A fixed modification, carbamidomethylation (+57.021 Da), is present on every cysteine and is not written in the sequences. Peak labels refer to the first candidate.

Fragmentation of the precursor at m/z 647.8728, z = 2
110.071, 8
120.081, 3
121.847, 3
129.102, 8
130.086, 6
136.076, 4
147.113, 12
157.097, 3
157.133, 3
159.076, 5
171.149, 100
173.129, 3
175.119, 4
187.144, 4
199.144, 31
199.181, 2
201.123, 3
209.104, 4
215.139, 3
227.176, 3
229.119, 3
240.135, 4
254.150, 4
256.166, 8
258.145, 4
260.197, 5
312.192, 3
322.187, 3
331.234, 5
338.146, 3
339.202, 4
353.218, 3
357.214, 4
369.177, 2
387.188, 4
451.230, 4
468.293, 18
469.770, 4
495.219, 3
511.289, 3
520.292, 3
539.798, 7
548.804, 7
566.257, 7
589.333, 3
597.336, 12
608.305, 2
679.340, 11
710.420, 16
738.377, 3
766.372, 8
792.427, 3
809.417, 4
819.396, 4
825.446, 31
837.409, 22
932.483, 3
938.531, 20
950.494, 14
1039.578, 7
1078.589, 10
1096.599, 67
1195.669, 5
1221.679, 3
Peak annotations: 147.11 [y1 +K] | 260.20 [y2 +I] | 331.23 [y3 +A] | 468.29 [y4 +H] | 597.34 [y5 +E] | 710.42 [y6 +I] | 825.45 [y7 +D] | 938.53 [y8 +L] | 469.77 [y8^2] | 1039.58 [y9 +T] | 520.29 [y9^2] | 1096.60 [y10 +G] | 548.80 [y10^2] | 1195.67 [y11 +V] | 199.14 [b2 +VV] | 256.17 [b3 +G] | 357.21 [b4 +T] | 129.10 [y1-H2O] | 130.09 [y1-NH3] | 511.29 [y9-H2O^2] | 1078.59 [y10-H2O] | 539.80 [y10-H2O^2] | 589.33 [y11-H2O^2] | 339.20 [b4-H2O] | 171.15 [a2] | 157.10 [internal-VG] | 159.08 [internal-GT] | 187.14 [internal-TL-CO] | 201.12 [internal-LD-CO] | 209.10 [internal-HA] | 215.14 [internal-TL] | 229.12 [internal-LD] | 240.14 [internal-VGT-H2O] | 258.15 [internal-VGT] | 322.19 [internal-HAI] | 338.15 [internal-EHA] | 387.19 [internal-GTLD] | 451.23 [internal-IEHA] | 495.22 [internal-DIEH] | 110.07 [H immonium]
Match: VVGTLDIEHAIK, high, 99%
Formula: C58H99N15O18; Calculated monoisotopic mass: 1293.7293 Da; Mass error: +1.4 ppm; Backbone bonds with an ion: 11 of 11; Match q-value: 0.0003; From protein: Mg-protoporphyrin IX chelatase (GQ588_01765, A0A857DGW5); Precursor neutral mass: 1293.731 Da; Residues whose order the peaks leave open: none

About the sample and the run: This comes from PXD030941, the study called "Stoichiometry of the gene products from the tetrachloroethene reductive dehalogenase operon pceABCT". Source species: Dehalobacter restrictus. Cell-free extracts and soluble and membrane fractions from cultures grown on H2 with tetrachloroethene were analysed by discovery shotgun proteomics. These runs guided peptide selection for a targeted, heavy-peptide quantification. The protease used was trypsin. Instrument used: Orbitrap Exploris 480. Fragmentation used: HCD.